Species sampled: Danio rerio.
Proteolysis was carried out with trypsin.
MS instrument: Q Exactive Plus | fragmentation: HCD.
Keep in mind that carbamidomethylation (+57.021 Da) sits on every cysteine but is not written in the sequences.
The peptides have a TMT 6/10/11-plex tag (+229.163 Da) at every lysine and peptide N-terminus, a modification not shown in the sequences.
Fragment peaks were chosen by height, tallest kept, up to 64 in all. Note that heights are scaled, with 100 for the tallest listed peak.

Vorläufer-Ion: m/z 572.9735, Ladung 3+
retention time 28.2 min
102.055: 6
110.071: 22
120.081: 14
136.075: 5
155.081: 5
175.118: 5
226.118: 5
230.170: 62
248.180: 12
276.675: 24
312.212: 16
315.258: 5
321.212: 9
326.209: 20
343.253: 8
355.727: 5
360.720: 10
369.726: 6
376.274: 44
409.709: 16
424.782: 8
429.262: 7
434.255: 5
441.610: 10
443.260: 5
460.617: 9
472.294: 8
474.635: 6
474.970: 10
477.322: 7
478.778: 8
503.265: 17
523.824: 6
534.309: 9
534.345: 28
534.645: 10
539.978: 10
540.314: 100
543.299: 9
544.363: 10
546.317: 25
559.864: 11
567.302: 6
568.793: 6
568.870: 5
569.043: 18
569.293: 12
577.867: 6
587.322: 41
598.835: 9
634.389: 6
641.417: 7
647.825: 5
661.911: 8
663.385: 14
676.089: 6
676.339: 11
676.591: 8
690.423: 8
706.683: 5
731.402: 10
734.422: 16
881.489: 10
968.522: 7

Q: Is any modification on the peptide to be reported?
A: Yes. Modification(s): phosphorylation on S3.

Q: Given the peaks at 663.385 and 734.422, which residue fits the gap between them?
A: Peak-to-peak difference 71.037; matches alanine (A), residue mass 71.037.

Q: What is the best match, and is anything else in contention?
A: RPS(+79.97)VSFAEGTK
Estimated confidence: near certain, 99%
Other candidates: none close

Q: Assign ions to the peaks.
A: {"y1": 376.274, "y2": 477.322, "y3": 534.345, "y4": 663.385, "y5": 734.422, "y6": 881.489, "y7": 968.522, "b3-H3PO4 2+": 276.675, "b4-H3PO4 2+": 326.209, "b5-H3PO4 2+": 369.726, "b5-H2O 2+": 409.709, "b6-H3PO4 2+": 443.260, "b7-H3PO4 2+": 478.778, "b8-H3PO4 2+": 543.299, "parent-H3PO4 3+": 540.314, "parent-NH3 3+": 567.302, "imm(E)": 102.055, "imm(F)": 120.081, "tag ion": 230.170}

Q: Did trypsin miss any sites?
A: Count: 0.